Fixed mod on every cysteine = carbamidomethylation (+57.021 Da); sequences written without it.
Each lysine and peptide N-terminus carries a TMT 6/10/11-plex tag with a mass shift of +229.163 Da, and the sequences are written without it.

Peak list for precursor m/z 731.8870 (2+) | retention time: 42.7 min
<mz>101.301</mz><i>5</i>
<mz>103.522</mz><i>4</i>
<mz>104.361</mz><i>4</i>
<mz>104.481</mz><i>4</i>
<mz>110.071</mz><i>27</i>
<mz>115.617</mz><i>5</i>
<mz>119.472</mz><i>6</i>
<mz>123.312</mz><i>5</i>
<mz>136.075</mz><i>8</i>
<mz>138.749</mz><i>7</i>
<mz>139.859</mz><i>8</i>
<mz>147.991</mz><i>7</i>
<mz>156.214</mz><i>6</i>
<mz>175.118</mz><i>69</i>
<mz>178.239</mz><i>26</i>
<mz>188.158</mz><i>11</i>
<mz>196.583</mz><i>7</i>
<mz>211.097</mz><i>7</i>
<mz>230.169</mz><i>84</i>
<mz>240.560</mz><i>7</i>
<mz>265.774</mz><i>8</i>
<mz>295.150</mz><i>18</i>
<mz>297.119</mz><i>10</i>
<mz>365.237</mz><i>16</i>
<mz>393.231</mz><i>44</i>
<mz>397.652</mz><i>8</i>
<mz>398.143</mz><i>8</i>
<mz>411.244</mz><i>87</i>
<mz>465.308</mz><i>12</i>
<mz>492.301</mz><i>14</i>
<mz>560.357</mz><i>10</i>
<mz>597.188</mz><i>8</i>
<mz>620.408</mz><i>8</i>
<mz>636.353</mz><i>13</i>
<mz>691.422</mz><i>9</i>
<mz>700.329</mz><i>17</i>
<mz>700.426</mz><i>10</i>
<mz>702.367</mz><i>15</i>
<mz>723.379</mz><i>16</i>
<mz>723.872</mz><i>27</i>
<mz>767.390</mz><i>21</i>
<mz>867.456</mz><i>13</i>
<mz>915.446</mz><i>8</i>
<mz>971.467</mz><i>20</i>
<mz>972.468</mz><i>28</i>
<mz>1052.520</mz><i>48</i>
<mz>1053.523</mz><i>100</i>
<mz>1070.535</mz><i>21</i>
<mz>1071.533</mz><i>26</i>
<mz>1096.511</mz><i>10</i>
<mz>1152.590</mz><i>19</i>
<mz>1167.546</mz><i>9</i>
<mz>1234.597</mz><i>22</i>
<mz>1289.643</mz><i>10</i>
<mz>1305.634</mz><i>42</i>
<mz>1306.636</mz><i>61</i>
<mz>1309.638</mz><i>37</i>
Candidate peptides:
* YVGSMVADVHR (99%)
Modifications: only the fixed ones; Monoisotopic mass: 1461.7601 Da; Matched intensity: 44%; Bond coverage: 6 of 10; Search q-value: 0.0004; Measured neutral mass: 1461.759 Da; Order not shown by the fragments: G3-S4, V6-D8, V9-H10
Matched peaks:
mz,ion
175.12,y1
411.24,y3
971.47,y9
1070.54,y10
393.23,b1
492.30,b2
636.35,b4
767.39,b5
1052.52,b8
295.15,y2-NH3
365.24,a1
110.07,imm H
136.08,imm Y
230.17,whole tag
1071.53,y10 iso1

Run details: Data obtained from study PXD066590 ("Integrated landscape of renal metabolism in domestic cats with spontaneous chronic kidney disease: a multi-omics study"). Species of origin: Felis catus. Recorded for this sample: material: kidney cortex. Digest: trypsin. Instrument = Orbitrap Fusion Lumos.